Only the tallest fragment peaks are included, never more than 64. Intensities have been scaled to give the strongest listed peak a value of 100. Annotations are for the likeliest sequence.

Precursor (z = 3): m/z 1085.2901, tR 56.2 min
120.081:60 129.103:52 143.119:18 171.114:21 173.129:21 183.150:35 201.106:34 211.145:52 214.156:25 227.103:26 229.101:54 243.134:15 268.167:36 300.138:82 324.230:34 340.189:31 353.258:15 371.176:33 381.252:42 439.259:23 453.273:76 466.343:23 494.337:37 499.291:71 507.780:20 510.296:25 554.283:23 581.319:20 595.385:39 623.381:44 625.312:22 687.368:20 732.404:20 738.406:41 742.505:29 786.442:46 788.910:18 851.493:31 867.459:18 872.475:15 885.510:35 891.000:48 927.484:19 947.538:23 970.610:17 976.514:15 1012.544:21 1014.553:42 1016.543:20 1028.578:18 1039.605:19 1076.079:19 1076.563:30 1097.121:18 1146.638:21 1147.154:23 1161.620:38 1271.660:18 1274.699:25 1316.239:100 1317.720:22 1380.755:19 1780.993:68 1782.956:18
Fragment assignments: 742.505: y6, 970.610: y8 +LD, 1780.993: y15, 891.000: y15++, 947.538: y16++ +L, 1039.605: y18++ +AL, 1097.121: y19++ +D, 1146.638: y20++ +V, 1316.239: y23++ +PEI, 1380.755: y24++ +E, 171.114: b2 +GL, 268.167: b3 +P, 381.252: b4 +L, 494.337: b5 +L, 623.381: b6 +E, 143.119: a2, 353.258: a4, 466.343: a5, 595.385: a6, 324.230: internal LPL, 340.189: internal LEP, 439.259: internal PEIV, 453.273: internal PLLE, 554.283: internal PEIVD
Best hit: GLPLLEPEIVDALLPDLEEQVLDVKLVQR 0.90
Error: +8.1 ppm; Intensity explained: 40%; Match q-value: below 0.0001; Protein match: Small ribosomal subunit protein uS5 (rps5, Q6LXD3); Residues: 41-69; Taxon: Methanococcus maripaludis; Neutral mass: 3252.848 Da

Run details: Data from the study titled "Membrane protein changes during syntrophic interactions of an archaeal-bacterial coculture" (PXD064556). The study covers Nitratidesulfovibrio vulgaris str. Hildenborough and Methanococcus maripaludis S2. Experimental condition: material: whole cells; medium: CCMA medium, anaerobic, 37 °C; time: stationary phase. Peptides were generated by digestion with trypsin. The instrument was Orbitrap Exploris 480, and the fragmentation method was HCD.